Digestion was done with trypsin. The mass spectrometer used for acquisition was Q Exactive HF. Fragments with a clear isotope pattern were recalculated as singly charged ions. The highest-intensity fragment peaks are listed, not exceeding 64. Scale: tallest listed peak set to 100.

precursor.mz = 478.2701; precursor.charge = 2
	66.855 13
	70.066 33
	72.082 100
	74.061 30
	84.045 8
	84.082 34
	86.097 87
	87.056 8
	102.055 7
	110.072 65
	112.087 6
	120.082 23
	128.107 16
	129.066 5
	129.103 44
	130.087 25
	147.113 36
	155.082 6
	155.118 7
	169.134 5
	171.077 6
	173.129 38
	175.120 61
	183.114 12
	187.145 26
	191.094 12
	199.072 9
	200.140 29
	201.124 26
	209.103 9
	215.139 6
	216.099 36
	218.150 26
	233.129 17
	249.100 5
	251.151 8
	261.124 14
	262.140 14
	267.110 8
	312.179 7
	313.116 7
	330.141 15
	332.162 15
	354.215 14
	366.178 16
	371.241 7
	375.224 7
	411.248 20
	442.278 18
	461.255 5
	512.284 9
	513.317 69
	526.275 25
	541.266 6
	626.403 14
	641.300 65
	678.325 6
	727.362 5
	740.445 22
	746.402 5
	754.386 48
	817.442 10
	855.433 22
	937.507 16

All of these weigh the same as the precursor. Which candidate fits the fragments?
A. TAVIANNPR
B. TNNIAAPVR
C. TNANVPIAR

Answer: B
b and y ions matched in the spectrum: 1 for A, 8 for B and 3 for C.

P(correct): 99%
Annotation: 70.066 Imm-P | 72.082 Imm-V | 74.061 a1 | 86.097 Imm-L/I | 87.056 Imm-N | 112.087 Imm-R-NH3 | 175.120 y1 | 199.072 b2-NH3 | 216.099 b2 | 313.116 b3-NH3 | 330.141 b3 | 354.215 y3-NH3 | 371.241 y3 | 442.278 y4 | 513.317 y5 | 626.403 y6 | 740.445 y7